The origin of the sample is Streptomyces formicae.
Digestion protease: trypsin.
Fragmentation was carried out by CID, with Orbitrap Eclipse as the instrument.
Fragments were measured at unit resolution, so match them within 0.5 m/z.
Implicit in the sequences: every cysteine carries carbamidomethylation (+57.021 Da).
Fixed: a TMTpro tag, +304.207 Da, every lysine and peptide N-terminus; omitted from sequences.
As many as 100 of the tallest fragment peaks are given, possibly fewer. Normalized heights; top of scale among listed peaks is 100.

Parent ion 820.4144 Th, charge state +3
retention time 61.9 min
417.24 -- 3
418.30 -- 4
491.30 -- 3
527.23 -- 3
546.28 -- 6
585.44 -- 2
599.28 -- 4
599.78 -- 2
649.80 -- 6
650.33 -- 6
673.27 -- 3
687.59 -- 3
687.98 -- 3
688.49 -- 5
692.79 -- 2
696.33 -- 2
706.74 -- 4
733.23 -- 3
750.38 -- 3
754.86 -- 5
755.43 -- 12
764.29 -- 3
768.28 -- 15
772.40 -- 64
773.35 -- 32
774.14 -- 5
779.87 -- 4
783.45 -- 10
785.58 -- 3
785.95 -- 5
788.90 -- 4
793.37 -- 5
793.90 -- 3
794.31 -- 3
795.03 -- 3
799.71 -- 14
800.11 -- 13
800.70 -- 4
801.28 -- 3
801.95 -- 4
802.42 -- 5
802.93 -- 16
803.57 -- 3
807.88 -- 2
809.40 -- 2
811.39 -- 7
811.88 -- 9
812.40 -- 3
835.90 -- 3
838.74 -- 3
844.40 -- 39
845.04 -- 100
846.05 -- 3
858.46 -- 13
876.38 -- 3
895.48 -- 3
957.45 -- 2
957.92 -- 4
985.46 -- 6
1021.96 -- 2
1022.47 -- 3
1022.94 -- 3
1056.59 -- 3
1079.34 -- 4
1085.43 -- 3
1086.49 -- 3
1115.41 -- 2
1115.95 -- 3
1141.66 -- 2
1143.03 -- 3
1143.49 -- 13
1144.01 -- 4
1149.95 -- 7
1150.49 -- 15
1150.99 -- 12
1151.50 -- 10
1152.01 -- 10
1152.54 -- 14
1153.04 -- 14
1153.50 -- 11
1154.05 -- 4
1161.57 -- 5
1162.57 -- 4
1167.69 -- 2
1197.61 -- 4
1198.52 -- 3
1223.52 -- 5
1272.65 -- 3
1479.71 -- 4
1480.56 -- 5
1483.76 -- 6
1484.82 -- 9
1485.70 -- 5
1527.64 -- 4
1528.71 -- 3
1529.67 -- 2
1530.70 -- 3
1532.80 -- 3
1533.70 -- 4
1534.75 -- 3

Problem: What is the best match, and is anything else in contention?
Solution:
1. WYQLHEGRPTDPEELER | 0.99

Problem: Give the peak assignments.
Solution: y3 +LER = 417.24; y4 +E = 546.28; y6 +PE = 772.40; y9 +PTD = 1085.43; y11++ +GR = 649.80; b1 +W = 491.30; b4 +YQL = 895.48; b6 +HE = 1161.57; b8++ +GR = 687.98; b11++ +PTD = 844.40; y6-NH3 = 755.43; b16++ or b6-H2O = 1143.49; y6 isotope = 773.35

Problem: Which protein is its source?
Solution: Acetyltransferase (KY5_2410, A0A291Q7A0), residues 43 to 59.

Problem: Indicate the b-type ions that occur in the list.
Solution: b1, b4, b6, b8 and b11.

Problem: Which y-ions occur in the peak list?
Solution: y3, y4, y6, y9 and y11.